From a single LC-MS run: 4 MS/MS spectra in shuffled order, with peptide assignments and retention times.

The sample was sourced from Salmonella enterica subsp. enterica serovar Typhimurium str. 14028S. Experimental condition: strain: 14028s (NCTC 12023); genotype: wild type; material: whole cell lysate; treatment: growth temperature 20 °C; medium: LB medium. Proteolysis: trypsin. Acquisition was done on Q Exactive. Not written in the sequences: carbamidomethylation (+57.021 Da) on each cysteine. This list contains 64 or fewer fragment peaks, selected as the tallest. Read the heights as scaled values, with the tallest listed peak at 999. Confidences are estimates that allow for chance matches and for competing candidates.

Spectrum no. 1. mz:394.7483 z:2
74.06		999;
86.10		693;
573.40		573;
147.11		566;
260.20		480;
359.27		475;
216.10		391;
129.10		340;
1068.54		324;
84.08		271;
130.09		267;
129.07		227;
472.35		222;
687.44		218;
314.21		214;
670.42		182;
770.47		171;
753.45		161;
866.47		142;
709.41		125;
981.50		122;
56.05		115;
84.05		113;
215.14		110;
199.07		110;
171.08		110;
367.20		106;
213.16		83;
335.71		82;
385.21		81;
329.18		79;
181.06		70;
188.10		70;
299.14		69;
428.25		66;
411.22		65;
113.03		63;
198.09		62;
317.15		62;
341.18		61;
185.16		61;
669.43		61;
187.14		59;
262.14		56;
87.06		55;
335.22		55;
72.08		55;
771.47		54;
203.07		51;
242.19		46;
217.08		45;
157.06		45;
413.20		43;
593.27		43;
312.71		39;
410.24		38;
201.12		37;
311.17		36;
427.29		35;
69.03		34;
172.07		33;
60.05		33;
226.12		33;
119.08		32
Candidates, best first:
#1 TNTIVLK: confident
Peak annotations: 147.11: y1; 260.20: y2; 359.27: y3; 472.35: y4; 573.40: y5; 687.44: y6; 216.10: b2; 317.15: b3; 129.10: y1-H2O; 130.09: y1-NH3; 242.19: y2-H2O; 669.43: y6-H2O; 670.42: y6-NH3; 335.22: y6-H2O++; 335.71: y6-NH3++; 198.09: b2-H2O; 199.07: b2-NH3; 299.14: b3-H2O; 413.20: b4-NH3; 74.06: a1; 188.10: a2; 185.16: int(IV-CO); 187.14: int(TI-CO); 213.16: int(IV); 215.14: int(TI); 311.17: int(NTI-H2O); 314.21: int(TIV); 329.18: int(NTI); 427.29: int(TIVL); 428.25: int(NTIV); 72.08: imm(V); 84.08: imm(K-NH3); 86.10: imm(L/I); 87.06: imm(N)
Elution time: 45.7 minutes

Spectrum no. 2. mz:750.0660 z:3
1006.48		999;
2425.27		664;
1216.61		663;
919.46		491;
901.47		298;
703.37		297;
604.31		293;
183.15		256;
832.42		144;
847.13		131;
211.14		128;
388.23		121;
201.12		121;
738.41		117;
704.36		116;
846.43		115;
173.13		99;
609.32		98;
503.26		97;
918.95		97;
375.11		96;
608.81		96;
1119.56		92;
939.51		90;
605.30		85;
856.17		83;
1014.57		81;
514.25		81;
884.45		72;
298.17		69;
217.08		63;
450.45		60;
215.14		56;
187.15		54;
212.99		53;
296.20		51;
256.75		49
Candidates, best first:
#1 TVINQVTYLPISSEVTDVNR: confident
Peak annotations: 388.23: y3; 503.26: y4; 604.31: y5; 703.37: y6; 832.42: y7; 919.46: y8; 1006.48: y9; 1119.56: y10; 1216.61: y11; 608.81: y11++; 201.12: b2; 738.41: b7-H2O; 901.47: b8-H2O; 1014.57: b9-H2O; 173.13: a2; 183.15: int(LP-CO); 211.14: int(LP); 217.08: int(SE); 298.17: int(PIS); 514.25: int(PISSE)
Elution time: 107.2 minutes

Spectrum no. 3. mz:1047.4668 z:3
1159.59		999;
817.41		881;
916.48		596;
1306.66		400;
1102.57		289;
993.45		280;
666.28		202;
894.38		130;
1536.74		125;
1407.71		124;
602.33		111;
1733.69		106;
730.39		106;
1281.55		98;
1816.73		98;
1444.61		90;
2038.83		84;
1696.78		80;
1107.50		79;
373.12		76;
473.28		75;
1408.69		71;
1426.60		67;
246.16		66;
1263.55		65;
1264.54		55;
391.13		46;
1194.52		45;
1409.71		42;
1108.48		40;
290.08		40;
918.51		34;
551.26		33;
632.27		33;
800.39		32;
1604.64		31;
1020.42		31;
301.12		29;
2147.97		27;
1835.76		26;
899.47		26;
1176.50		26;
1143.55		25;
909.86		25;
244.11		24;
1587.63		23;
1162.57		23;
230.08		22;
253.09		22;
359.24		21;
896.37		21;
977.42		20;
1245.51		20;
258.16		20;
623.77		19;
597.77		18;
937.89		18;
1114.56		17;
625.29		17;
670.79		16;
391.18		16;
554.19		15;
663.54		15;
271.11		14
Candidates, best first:
#1 NDALHDPMVNSSYCETFGWVSQENLAR: confident
Peak annotations: 246.16: y2; 359.24: y3; 473.28: y4; 602.33: y5; 730.39: y6; 817.41: y7; 916.48: y8; 1102.57: y9; 1159.59: y10; 1306.66: y11; 1407.71: y12; 1536.74: y13; 1696.78: y14; 2147.97: y18; 230.08: b2; 301.12: b3; 551.26: b5; 666.28: b6; 894.38: b8; 993.45: b9; 1107.50: b10; 1194.52: b11; 597.77: b11++; 1281.55: b12; 1444.61: b13; 1604.64: b14; 1733.69: b15; 2038.83: b18; 800.39: y7-NH3; 899.47: y8-NH3; 1176.50: b11-H2O; 1263.55: b12-H2O; 1264.54: b12-NH3; 632.27: b12-H2O++; 1426.60: b13-H2O; 1587.63: b14-NH3; 1816.73: b16-H2O; 244.11: int(GW); 253.09: int(HD); 290.08: int(CE); 373.12: int(CET-H2O); 391.13: int(CET); 391.18: int(FGW); 554.19: int(YCET)
Elution time: 110.4 minutes

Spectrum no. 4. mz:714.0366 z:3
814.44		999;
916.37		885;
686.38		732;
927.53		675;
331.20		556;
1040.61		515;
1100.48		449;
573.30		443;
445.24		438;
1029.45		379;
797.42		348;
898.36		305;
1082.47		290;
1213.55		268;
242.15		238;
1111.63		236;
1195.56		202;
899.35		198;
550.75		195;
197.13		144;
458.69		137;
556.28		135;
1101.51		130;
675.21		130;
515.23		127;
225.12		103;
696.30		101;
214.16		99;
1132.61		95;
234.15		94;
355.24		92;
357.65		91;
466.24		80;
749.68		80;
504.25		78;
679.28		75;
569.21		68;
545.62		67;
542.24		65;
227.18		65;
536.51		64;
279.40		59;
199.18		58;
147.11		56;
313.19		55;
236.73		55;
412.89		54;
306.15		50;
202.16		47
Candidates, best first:
#1 QIGGDDQSDIALLQIQNPSK: confident
Peak annotations: 147.11: y1; 234.15: y2; 331.20: y3; 445.24: y4; 573.30: y5; 686.38: y6; 814.44: y7; 927.53: y8; 1040.61: y9; 242.15: b2; 916.37: b9; 1029.45: b10; 1100.48: b11; 313.19: y3-H2O; 556.28: y5-NH3; 797.42: y7-NH3; 225.12: b2-NH3; 696.30: b7-H2O; 898.36: b9-H2O; 899.35: b9-NH3; 1082.47: b11-H2O; 1195.56: b12-H2O; 214.16: a2; 199.18: int(LL-CO); 227.18: int(LL); 355.24: int(LLQ)
Elution time: 100.8 minutes